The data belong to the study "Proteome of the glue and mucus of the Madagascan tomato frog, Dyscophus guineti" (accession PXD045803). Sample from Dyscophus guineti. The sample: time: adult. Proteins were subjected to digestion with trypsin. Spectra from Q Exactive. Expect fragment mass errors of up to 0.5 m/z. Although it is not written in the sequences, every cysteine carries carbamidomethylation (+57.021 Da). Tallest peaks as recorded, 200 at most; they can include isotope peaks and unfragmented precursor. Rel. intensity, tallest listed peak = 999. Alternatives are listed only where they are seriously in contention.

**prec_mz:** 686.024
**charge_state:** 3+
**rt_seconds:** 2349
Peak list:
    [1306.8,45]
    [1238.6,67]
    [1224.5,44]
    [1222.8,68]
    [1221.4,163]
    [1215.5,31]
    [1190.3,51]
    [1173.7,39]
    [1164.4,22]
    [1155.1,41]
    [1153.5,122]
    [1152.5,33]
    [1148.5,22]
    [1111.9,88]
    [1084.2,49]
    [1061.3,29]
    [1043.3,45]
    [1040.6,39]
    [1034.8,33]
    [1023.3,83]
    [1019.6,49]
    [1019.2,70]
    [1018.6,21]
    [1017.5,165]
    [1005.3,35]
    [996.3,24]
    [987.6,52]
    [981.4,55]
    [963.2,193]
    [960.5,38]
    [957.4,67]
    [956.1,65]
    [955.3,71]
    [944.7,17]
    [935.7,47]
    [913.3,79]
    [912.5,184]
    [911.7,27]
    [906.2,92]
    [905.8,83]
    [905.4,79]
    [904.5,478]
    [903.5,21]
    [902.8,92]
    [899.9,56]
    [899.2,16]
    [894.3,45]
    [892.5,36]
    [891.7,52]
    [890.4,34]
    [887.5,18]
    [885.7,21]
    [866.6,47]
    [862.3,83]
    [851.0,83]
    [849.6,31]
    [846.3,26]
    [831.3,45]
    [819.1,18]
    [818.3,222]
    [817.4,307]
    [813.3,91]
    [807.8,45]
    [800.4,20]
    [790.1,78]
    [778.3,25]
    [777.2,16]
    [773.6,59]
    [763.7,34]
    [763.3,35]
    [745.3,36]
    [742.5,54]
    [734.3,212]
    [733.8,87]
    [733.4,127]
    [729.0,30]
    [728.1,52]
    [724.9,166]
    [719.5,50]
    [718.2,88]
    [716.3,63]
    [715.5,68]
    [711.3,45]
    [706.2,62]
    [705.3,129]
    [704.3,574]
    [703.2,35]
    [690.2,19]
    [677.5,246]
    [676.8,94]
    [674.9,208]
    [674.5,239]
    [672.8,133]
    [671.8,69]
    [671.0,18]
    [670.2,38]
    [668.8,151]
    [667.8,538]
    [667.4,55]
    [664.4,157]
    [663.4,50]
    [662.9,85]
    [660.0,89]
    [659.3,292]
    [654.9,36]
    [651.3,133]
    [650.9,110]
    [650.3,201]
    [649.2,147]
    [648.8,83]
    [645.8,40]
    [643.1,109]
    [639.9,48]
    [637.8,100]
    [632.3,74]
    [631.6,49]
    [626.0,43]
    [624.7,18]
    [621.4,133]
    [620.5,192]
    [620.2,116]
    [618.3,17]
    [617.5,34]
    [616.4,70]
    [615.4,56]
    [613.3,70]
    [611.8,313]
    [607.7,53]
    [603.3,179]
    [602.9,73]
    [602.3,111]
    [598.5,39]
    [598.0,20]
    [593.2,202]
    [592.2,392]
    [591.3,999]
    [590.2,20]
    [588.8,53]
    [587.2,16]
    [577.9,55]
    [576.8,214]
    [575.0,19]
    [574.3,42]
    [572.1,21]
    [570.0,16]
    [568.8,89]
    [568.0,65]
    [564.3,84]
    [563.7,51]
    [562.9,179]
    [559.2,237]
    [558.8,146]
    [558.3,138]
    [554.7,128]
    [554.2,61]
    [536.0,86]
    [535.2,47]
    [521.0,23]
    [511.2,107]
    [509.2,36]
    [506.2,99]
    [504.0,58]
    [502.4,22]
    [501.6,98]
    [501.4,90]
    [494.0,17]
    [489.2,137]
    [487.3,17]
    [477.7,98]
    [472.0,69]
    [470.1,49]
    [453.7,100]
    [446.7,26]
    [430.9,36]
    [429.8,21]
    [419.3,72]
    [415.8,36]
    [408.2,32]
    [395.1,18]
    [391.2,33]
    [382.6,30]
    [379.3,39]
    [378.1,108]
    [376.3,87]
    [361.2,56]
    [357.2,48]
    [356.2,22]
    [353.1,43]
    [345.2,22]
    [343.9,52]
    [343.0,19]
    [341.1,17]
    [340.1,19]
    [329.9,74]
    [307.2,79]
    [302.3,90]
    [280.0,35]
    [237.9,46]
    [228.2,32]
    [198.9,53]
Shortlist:
1. FNNKPFGSFLSLIPDTMK (confidence 0.90)
Calculated monoisotopic mass: 2055.0499 Da
Share of listed intensity explained: 27%
Backbone bonds with an ion: 5 of 17
Order taken from the database: F1-F9, P14-K18
Explained peaks:
* 511.2 = b9-H2O²⁺
* 576.8 = b10²⁺
* 591.3 = y5
* 592.2 = y5 M+1
* 611.8 = b11-H2O²⁺ or b11-NH3²⁺
* 620.5 = b11²⁺
* 667.8 = b12-H2O²⁺
* 676.8 = b12²⁺
* 704.3 = y6
* 705.3 = y6 M+1
* 733.4 = b13²⁺
* 817.4 = y7
* 904.5 = y8
* 905.4 = y8 M+1
* 1017.5 = y9
* 1018.6 = y9 M+1
* 1152.5 = b10